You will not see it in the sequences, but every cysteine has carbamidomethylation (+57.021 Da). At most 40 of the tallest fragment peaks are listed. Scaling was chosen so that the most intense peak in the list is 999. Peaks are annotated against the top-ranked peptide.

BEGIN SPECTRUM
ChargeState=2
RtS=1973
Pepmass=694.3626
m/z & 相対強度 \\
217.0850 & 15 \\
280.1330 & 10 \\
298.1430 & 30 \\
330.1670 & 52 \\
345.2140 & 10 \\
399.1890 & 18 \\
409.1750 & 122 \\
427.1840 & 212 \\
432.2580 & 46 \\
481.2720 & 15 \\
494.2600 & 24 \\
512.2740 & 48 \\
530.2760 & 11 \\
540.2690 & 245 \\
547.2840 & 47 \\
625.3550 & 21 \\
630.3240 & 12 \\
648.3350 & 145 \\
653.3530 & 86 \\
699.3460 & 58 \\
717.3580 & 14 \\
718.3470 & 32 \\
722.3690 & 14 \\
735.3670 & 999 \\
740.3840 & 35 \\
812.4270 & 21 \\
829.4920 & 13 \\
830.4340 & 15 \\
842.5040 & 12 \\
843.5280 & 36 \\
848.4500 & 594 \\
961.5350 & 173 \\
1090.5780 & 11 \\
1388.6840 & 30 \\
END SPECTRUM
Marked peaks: y4 at 432.2580, y5 at 547.2840, y6 at 648.3350, y7 at 735.3670, y8 at 848.4500, y9 at 961.5350, y9++ at 481.2720, y10 at 1090.5780, b3 at 298.1430, b4 at 427.1840, b5 at 540.2690, b6 at 653.3530, b7 at 740.3840, y6-H2O at 630.3240, y7-H2O at 717.3580, y8-H2O at 830.4340, b3-H2O at 280.1330, b4-H2O at 409.1750, b7-H2O at 722.3690, a4 at 399.1890, a5 at 512.2740, a6 at 625.3550, int(SE) at 217.0850, int(SEL) at 330.1670
Hits:
1. [Gln->pyro-Glu]-QVSELISTDSAVR | secure
Modifications: cyclisation to pyroglutamate on the N-terminus
Molecular formula: C58H98N16O23
Calculated mass: 1386.6991 Da
Bonds covered: 7 of 12

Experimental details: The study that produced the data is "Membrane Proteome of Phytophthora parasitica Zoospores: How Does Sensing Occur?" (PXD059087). The sample is from Phytophthora nicotianae. The sample: material: zoospore flagella membrane fraction; time: zoospore stage; medium: V8 liquid medium, then 2% water agar for 7 days, zoospores released in water; extract: membrane-enriched (Mem-PER), SDS-PAGE gel band in-gel tryptic digest. The peptides result from digestion with trypsin. Note that the instrument was timsTOF Pro.